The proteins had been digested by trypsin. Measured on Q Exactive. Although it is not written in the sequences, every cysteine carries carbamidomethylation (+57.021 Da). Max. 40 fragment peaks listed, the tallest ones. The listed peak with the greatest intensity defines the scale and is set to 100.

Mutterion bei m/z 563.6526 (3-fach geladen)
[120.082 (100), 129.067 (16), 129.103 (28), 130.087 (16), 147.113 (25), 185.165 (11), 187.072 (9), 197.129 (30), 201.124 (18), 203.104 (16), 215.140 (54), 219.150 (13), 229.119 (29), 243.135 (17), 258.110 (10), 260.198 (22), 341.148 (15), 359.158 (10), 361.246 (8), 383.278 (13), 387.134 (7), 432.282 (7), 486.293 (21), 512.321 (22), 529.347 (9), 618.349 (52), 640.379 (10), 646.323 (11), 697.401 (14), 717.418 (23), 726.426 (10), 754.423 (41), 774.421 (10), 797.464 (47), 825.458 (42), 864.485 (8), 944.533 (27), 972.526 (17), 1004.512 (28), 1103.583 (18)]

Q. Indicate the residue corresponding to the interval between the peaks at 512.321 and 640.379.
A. Taking the difference yields 128.058, in agreement with glutamine (Q), residue mass 128.059.

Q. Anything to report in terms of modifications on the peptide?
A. No modifications to list.

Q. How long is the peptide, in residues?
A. Length: 16 residues.

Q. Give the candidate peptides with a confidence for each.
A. RLIEQGGAFVGEATIK
Certainty: 99%

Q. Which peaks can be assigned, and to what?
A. immonium F 120.082 | internal GA 129.067 | y1-H2O+ 129.103 | y1-NH3+ 130.087 | y1+ 147.113 | internal GE 187.072 | internal TI-H2O 197.129 | internal TI 215.140 | internal IE 243.135 | internal EQ 258.110 | y2+ 260.198 | internal GEAT 359.158 | y3+ 361.246 | b3+ 383.278 | y4+ 432.282 | b4+ 512.321 | y6+ 618.349 | b5+ 640.379 | b6+ 697.401 | y7+ 717.418 | a7+ 726.426 | b7+ 754.423 | a8+ 797.464 | b8+ 825.458 | y8+ 864.485 | a9+ 944.533 | b9+ 972.526

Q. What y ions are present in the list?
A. y1, y2, y3, y4, y6, y7 and y8.

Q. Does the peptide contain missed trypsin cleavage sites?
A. Yes, 1: after R1.

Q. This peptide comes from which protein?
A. Tyrosine--tRNA ligase (tyrS, A0A0B7H1I0, Treponema phagedenis), residues 359 to 374.

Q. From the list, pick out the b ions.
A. b3, b4, b5, b6, b7, b8 and b9.